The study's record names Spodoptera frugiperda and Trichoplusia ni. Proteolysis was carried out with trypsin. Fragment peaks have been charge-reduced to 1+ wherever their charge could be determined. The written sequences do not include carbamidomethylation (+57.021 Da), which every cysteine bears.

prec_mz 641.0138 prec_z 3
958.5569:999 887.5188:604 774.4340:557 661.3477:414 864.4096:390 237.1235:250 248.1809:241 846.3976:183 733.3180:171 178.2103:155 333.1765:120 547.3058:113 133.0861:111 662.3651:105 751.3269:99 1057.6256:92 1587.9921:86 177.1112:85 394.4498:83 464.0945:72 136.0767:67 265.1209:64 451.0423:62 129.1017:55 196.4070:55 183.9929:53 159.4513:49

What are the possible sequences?
TYDQATALVALINTLADK
Certainty: confident, 99%

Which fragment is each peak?
ion	m/z
y9	958.5569
y8	887.5188
y7	774.4340
y6	661.3477
b8	864.4096
a2	237.1235
b8-H2O	846.3976
b7-H2O	733.3180
y3	333.1765
y5	547.3058
b7	751.3269
y10	1057.6256
Imm-Y	136.0767
b2	265.1209
y1-H2O	129.1017